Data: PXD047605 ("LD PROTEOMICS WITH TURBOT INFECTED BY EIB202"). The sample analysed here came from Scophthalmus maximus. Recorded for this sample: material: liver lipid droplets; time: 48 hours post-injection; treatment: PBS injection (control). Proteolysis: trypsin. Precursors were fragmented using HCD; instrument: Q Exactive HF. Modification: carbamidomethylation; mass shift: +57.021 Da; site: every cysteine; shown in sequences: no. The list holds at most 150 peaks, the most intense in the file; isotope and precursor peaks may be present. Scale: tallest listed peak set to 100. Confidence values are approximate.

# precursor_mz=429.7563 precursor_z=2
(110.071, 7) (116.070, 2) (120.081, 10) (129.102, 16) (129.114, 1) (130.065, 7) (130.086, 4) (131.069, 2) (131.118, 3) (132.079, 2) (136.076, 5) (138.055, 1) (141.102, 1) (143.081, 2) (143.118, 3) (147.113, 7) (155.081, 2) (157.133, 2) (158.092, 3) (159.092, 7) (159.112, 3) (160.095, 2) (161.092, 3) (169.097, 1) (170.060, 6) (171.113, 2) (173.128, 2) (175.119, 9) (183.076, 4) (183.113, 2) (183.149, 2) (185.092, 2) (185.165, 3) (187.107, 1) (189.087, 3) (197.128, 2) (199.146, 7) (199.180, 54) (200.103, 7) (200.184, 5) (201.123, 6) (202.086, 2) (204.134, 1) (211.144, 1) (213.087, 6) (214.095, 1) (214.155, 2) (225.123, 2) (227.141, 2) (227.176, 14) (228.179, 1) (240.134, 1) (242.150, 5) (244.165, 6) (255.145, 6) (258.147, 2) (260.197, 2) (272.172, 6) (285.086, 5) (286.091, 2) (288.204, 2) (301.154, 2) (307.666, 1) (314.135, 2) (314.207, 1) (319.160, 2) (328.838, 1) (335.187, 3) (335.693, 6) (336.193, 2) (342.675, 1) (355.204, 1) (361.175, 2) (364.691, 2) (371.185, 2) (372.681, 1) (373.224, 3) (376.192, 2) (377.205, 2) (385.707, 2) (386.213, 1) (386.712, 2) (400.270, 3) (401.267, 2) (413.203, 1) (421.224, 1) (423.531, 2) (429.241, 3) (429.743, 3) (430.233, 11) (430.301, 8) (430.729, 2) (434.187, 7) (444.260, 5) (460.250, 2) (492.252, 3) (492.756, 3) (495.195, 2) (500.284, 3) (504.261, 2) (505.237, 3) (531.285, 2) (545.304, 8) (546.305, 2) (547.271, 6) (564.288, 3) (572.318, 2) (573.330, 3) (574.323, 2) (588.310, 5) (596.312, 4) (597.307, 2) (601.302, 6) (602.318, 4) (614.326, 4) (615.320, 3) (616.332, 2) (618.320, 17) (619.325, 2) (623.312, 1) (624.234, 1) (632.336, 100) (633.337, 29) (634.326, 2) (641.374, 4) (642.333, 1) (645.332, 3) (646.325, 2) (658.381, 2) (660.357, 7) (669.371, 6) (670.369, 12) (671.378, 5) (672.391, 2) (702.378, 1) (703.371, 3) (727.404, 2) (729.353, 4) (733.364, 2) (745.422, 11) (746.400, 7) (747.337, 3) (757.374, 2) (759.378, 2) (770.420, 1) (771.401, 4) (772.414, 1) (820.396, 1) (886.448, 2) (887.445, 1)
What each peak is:
632.34	y6
199.18	a2
633.34	y6 isotope
227.18	b2
745.42	y7
175.12	y1
545.30	y5
272.17	y2
201.12	int(IS)
255.15	y2-NH3
200.18	a2 isotope
444.26	y4
614.33	y6-H2O
161.09	int(ST-CO)
189.09	int(ST)
158.09	y1-NH3
546.31	y5 isotope
173.13	int(IS-CO)
727.40	y7-H2O
183.11	int(IS-H2O)
361.18	int(STAT)
228.18	b2 isotope
307.67	y6-H2O^2
314.21	b3
129.11	R immonium
Top hit: IISTATPR
Match confidence: secure, 99%
Modifications: none | Molecular formula: C37H67N11O12 | Matched intensity: 41% | Backbone bonds with an ion: 6 of 7 | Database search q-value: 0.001 | Residues the ladder does not order: A5-T6